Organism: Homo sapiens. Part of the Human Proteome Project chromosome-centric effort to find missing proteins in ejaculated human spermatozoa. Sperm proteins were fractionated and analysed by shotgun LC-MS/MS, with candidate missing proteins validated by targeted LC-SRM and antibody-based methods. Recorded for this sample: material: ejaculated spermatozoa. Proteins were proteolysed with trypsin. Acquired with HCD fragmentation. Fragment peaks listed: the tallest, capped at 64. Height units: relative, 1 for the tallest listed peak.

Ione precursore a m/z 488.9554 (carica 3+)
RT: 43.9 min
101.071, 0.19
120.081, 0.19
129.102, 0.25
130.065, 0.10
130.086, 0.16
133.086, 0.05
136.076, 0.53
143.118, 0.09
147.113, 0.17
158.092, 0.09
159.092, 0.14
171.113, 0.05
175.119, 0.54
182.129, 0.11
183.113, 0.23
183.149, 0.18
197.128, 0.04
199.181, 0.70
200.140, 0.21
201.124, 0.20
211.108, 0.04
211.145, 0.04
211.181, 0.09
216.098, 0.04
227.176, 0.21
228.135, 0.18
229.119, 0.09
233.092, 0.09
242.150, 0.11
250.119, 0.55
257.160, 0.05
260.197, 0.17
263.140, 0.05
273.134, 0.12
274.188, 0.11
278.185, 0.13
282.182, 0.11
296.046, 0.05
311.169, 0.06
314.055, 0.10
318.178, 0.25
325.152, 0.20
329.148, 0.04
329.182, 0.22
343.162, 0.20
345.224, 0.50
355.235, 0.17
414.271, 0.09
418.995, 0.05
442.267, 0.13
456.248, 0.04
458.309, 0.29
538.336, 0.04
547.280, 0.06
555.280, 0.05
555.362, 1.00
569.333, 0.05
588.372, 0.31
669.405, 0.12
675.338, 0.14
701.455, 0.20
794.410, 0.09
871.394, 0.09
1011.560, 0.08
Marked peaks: 175.119: y(1), 274.188: y(2), 345.224: y(3), 458.309: y(4), 555.362: y(5), 278.185: y(5) 2+, 669.405: y(6), 1011.560: y(9), 227.176: b(2), 355.235: b(3), 569.333: b(5), 158.092: y(1)-NH3, 257.160: y(2)-NH3, 538.336: y(5)-NH3, 199.181: a(2), 282.182: int. PIA, 343.162: int. QVD, 456.248: int. IQVD, 101.071: immonium Q
Potential peptides:
1. LIQVDLNNPIAVR (prob. 0.99)
Modifications: none; Explained intensity: 42%; Source protein: N-acetylated-alpha-linked acidic dipeptidase 2 (NAALAD2, Q9Y3Q0); Position in protein: 640-652; Species: Homo sapiens